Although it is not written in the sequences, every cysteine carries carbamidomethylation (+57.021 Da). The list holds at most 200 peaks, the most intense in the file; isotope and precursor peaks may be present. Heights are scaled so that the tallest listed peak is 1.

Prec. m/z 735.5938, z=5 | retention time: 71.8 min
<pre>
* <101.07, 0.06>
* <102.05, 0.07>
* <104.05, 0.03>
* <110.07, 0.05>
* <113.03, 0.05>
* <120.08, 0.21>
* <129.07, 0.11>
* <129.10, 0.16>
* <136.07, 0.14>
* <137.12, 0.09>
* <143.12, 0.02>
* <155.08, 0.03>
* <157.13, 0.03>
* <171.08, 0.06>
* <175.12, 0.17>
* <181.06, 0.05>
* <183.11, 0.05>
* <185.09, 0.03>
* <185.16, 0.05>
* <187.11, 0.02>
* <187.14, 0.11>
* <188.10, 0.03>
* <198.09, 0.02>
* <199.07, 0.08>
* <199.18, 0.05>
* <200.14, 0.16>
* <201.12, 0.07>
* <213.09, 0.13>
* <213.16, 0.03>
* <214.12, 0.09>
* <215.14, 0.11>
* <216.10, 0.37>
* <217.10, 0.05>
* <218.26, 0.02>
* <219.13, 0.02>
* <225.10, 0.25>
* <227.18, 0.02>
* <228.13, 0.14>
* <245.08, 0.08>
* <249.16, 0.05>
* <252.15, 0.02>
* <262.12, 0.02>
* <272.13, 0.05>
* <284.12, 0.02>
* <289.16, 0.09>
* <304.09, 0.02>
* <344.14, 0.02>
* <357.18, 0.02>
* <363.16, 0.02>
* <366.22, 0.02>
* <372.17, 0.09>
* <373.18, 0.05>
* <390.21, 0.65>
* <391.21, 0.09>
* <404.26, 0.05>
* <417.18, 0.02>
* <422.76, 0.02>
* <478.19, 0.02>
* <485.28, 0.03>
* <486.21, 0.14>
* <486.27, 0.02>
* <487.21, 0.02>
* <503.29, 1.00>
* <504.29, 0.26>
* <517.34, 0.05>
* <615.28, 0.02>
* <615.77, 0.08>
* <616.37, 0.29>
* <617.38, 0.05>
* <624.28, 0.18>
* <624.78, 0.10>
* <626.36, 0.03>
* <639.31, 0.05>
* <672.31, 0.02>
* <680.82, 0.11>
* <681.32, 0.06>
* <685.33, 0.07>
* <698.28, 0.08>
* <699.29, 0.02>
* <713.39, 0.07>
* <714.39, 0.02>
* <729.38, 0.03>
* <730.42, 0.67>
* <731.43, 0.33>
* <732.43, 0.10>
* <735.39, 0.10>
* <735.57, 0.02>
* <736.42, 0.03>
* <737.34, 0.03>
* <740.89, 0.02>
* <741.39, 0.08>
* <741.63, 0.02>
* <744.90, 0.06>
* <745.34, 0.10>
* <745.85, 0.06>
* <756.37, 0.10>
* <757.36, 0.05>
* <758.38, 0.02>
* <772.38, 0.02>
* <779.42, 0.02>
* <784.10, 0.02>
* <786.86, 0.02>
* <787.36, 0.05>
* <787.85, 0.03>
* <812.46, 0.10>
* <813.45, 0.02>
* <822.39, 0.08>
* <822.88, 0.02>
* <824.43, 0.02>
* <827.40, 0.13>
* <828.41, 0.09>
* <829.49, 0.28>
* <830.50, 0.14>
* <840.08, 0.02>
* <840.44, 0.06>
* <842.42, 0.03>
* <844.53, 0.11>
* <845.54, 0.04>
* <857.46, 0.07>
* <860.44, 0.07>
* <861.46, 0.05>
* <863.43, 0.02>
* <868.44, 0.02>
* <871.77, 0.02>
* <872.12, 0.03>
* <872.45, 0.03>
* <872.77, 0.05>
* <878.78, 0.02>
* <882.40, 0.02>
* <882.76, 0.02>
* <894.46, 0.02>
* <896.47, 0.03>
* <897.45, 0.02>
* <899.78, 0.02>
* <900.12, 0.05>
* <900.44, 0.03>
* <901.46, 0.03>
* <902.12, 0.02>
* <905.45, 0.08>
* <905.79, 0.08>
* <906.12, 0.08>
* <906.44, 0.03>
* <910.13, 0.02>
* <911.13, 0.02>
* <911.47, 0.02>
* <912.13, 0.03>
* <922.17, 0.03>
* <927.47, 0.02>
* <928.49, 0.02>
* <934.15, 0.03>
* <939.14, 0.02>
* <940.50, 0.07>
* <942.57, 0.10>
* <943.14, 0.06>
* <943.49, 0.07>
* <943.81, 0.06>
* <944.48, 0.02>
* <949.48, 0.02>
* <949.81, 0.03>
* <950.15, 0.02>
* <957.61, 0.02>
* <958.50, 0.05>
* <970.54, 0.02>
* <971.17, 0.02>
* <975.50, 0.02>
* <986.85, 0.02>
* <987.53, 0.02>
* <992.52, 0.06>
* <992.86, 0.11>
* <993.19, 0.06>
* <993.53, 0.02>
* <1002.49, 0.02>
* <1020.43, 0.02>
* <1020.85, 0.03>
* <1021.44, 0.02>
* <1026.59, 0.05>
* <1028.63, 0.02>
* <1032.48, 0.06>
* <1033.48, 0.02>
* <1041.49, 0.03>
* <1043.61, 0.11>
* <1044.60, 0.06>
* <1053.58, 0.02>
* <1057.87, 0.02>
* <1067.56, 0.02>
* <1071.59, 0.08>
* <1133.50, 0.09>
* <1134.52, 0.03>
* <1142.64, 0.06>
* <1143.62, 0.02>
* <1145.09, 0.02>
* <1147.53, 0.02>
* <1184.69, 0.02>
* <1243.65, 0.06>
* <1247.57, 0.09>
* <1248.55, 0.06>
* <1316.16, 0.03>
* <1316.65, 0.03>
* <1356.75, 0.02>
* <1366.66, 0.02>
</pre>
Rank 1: TNFDAERDALNIETAIKTKGVDEVTIVNILTNR, 0.90
Chemical formula: C158H265N45O55 | Calculated mass: 3672.9323 Da | Precursor mass error: +0.1 ppm | Intensity explained: 56% | Bond coverage: 17 of 32 | Species: Homo sapiens
Explained peaks:
| m/z | ion |
|---|---|
| 102.05 | Imm-E |
| 120.08 | Imm-F |
| 175.12 | y1 |
| 183.11 | internal VT-18 |
| 185.16 | internal IV-28 |
| 187.14 | internal TI-28 |
| 188.10 | a2 |
| 198.09 | b2-18 |
| 199.07 | b2-17 |
| 199.18 | internal IL-28 |
| 200.14 | internal LN-28 |
| 201.12 | internal VT |
| 213.16 | internal IV |
| 214.12 | internal VN |
| 215.14 | internal TI |
| 216.10 | b2 |
| 217.10 | b2 13C |
| 227.18 | internal IL |
| 228.13 | internal LN |
| 245.08 | internal DE |
| 252.15 | y4^2 |
| 262.12 | internal NF |
| 272.13 | y2-17 |
| 289.16 | y2 |
| 344.14 | internal VDE |
| 357.18 | internal NIE |
| 363.16 | b3 |
| 390.21 | y3 |
| 391.21 | y3 13C |
| 478.19 | b4 |
| 485.28 | y4-18 |
| 486.27 | y4-17 |
| 503.29 | y4 |
| 504.29 | y4 13C |
| 615.28 | b11-18^2 |
| 615.77 | b11-17^2 |
| 616.37 | y5 |
| 617.38 | y5 13C |
| 624.28 | b11^2 |
| 624.78 | b11^2 13C |
| 672.31 | b12-17^2 |
| 680.82 | b12^2 |
| 681.32 | b12^2 13C |
| 713.39 | y6-17 |
| 714.39 | y6-17 13C |
| 730.42 | y6 |
| 731.43 | y6 13C |
| 732.43 | y6 13C2 |
| 745.34 | b13^2 |
| 745.85 | b13^2 13C |
| 786.86 | b14-18^2 |
| 787.36 | b14-17^2 |
| 787.85 | b14-17^2 13C |
| 812.46 | y7-17 |
| 822.39 | b15-18^2 |
| 822.88 | b15-17^2 |
| 829.49 | y7 |
| 830.50 | y7 13C |
| 942.57 | y8 |
| 1002.49 | b18^2 |
| 1020.43 | b9 |
| 1021.44 | b9 13C |
| 1026.59 | y9-17 |
| 1043.61 | y9 |
| 1247.57 | b11 |
| 1316.16 | b24^2 |

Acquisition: The biological material was derived from Homo sapiens. The sample: material: cell lysate; method: SILAC, Q Exactive; silac pair: MCF-10A vs MCF-7. MS/MS fragmentation: HCD.